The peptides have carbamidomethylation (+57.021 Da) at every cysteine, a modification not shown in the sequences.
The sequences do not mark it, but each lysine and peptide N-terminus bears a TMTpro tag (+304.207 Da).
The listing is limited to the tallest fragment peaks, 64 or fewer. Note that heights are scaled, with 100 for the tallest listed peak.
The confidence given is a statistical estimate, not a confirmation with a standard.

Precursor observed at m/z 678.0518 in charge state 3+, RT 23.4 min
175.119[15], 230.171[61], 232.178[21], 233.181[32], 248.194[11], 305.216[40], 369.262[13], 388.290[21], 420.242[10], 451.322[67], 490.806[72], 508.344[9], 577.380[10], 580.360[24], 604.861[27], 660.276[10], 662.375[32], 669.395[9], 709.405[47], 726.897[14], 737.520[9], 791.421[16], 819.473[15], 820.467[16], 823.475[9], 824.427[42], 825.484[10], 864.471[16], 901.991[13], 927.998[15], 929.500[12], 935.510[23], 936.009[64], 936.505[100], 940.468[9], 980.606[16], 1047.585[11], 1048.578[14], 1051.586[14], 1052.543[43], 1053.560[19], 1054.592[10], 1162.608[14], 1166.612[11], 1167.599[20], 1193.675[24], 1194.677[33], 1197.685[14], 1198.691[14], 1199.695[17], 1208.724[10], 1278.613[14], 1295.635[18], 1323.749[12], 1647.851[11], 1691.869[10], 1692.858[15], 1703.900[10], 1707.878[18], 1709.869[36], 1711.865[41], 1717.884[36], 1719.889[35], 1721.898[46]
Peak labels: 451.322: y_1 | 580.360: y_2 | 709.405: y_3 | 824.427: y_4 | 1052.543: y_6 | 1295.635: y_8 | 737.520: b_1 | 369.262: b_1++ | 980.606: b_3 | 490.806: b_3++ | 1208.724: b_5 | 604.861: b_5++ | 1323.749: b_6 | 662.375: b_6++ | 726.897: b_7++ | 791.421: b_8++ | 1278.613: y_8-NH3 | 305.216: tag ion
Likeliest peptide: KQDLDDEEK [0.99]
Modifications: only the fixed ones
Molecular formula: C69[13C]21H149N15[15N]6O30
Theoretical neutral mass: 2031.1306 Da
Error: +1.5 ppm
Share of listed intensity explained: 34%
Bond coverage: 6 of 8
Source protein: DNA/RNA-binding protein KIN17 (KIN, O60870)
Taxon: Homo sapiens
Order taken from the database: Q2-D3, L4-D5

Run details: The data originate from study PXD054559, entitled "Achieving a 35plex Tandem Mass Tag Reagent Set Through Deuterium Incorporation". The biological source of the sample is Homo sapiens. Experimental condition: material: cells. Proteins were proteolysed with trypsin. Fragmented using HCD.